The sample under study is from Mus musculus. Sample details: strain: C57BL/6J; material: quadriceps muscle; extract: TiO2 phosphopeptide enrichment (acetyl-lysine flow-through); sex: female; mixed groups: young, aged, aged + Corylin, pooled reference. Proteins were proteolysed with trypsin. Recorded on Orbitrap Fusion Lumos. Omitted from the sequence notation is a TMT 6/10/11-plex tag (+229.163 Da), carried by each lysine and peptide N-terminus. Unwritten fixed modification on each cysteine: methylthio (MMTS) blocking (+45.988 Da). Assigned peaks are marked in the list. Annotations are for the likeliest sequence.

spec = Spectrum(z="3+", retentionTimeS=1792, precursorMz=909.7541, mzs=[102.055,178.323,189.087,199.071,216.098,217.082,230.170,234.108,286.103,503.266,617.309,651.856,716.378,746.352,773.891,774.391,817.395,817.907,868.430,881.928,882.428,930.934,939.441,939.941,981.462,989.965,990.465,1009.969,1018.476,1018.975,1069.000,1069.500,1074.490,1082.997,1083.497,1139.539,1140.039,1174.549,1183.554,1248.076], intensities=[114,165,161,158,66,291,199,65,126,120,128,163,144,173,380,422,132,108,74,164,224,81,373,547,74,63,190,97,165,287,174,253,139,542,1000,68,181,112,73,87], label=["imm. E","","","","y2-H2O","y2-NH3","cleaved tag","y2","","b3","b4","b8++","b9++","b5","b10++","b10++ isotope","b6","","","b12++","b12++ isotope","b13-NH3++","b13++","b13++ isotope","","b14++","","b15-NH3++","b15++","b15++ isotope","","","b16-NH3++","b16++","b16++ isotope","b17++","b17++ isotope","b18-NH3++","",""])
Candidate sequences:
1) SGENEAQKEDSEDTGELSESQ (high, 99%)
Monoisotopic mass: 2726.2408 Da
Precursor error: -0.1 ppm
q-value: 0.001
Taxon: Mus musculus
Termini: one end was not made by the enzyme
Stretches of unproven order: S1-E3, Q7-K8, S11-E12, S18-E19, S20-Q21